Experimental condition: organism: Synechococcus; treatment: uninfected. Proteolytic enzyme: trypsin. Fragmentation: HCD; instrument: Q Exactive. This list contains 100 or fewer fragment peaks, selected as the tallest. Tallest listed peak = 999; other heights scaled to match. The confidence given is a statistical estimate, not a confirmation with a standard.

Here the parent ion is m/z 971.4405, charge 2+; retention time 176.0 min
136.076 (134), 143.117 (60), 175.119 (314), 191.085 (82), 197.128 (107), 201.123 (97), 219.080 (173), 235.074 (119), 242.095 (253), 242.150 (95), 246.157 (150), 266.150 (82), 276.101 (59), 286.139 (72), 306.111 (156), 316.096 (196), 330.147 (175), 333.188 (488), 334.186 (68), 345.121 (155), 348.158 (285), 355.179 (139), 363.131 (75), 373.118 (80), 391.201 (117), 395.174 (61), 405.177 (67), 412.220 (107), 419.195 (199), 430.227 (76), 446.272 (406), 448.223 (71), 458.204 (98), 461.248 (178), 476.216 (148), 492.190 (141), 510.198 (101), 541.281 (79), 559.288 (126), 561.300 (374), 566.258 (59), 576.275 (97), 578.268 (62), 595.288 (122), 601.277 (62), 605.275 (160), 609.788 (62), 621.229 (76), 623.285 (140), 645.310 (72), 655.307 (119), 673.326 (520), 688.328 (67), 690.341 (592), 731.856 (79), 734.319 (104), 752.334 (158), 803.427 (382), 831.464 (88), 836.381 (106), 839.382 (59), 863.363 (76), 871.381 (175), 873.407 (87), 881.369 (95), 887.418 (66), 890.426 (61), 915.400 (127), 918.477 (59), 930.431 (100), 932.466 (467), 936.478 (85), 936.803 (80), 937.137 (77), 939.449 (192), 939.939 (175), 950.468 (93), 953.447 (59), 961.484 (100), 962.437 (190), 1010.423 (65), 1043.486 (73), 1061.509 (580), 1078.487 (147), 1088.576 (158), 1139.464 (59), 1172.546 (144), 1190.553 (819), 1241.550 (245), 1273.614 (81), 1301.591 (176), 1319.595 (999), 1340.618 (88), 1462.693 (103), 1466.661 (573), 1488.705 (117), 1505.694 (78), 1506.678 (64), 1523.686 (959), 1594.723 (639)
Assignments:
  175.119 y1 +R
  246.157 y2 +A
  333.188 y3 +S
  446.272 y4 +L
  561.300 y5 +D
  690.341 y6 +E
  803.427 y7 +I
  932.466 y8 +E
  1061.509 y9 +E
  1190.553 y10 +E
  1319.595 y11 +E
  1466.661 y12 +F
  1523.686 y13 +G
  1594.723 y14 +A
  871.381 y15++ +M[Oxidation]
  201.123 b2 +LS
  348.158 b3 +M[Oxidation]
  419.195 b4 +A
  476.216 b5 +G
  623.285 b6 +F
  752.334 b7 +E
  881.369 b8 +E
  1139.464 b10 +EE
  1172.546 y10-H2O
  1301.591 y11-H2O
  839.382 y15-CH4SO++
  330.147 b3-H2O
  412.220 b5-CH4SO
  458.204 b5-H2O
  559.288 b6-CH4SO
  605.275 b6-H2O
  688.328 b7-CH4SO
  734.319 b7-H2O
  863.363 b8-H2O
  391.201 a4
  448.223 a5
  595.288 a6
  962.437 parent-H2O++
  191.085 int. M[Oxidation]A-CO
  219.080 int. M[Oxidation]A
  235.074 int. SM[Oxidation]
  276.101 int. M[Oxidation]AG
  306.111 int. SM[Oxidation]A
  363.131 int. SM[Oxidation]AG
  405.177 int. AGFE
Hits:
#1 LSM[Oxidation]AGFEEEEIEDLSAR (almost certain)
Calculated monoisotopic mass: 1940.8673 Da; Error: -0.5 ppm; Share of listed intensity explained: 66%; Bond coverage: 15 of 16; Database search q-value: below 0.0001; Precursor neutral mass: 1940.866 Da